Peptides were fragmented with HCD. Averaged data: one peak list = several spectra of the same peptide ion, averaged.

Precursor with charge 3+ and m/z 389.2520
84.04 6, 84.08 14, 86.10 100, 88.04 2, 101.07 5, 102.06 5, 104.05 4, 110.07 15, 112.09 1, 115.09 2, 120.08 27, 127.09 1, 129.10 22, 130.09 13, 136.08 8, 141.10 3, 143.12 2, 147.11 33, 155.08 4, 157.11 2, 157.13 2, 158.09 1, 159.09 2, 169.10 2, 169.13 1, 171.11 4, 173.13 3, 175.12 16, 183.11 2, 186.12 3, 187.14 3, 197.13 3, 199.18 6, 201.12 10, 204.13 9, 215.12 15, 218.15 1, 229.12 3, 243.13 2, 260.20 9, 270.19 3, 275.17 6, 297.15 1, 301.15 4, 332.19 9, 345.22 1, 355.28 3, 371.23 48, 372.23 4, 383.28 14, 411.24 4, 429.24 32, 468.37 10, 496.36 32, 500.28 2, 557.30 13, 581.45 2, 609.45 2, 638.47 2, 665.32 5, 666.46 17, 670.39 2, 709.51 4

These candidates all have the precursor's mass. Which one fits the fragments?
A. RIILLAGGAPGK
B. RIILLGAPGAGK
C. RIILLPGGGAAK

RIILLGAPGAGK (B). The b and y ion matches total 11 for A, 14 for B and 8 for C.

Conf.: 99%
Fragment annotation:
imm. L/I	86.10
y1	147.11
y5	429.24
b4	496.36
y1-H2O	129.10
b6	666.46
y5++	215.12
imm. K-NH3	84.08
b3	383.28
y7	557.30
y1-NH3	130.09
a4	468.37
y4	332.19
y2	204.13
y3	275.17
PG internal	155.08
LG internal	171.11
a3	355.28
AP-CO internal	141.10
b2	270.19
y2-H2O	186.12
LG-CO internal	143.12
b5	609.45
AP internal	169.10
y8	670.39
y6	500.28
a6	638.47
a5	581.45
imm. R-NH3	112.09
APGA internal	297.15
b2-NH3++	127.09